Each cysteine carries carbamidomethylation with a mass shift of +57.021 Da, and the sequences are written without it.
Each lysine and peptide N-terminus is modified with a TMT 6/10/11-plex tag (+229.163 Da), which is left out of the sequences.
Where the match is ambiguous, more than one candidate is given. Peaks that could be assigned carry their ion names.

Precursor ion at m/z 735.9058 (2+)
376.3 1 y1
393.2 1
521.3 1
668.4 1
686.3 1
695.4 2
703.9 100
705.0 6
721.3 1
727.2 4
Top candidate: YQAEM[Oxidation]NLK, probability 0.99
Modified residues: oxidation on M5; Formula: C59[13C]8H109N13[15N]2O19S; Calculated mass: 1469.7954 Da; Explained intensity: 1%; Backbone bonds with an ion: 1 of 7; Source protein: 60S ribosomal protein RL27 (PAPYR_1098, A0ABQ8UVH3); Location: 84-91; Taxon: Paratrimastix pyriformis; Precursor neutral mass: 1469.797 Da

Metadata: The sample was taken from Paratrimastix pyriformis. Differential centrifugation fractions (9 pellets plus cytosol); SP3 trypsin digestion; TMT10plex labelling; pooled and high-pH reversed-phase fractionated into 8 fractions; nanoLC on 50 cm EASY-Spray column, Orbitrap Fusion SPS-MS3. Recorded for this sample: material: cells; tmt channels: differential centrifugation subcellular fractions (LOPIT). The protease used was trypsin. MS/MS on Orbitrap Fusion, fragmentation by CID. Fragment tolerance: 0.5 m/z.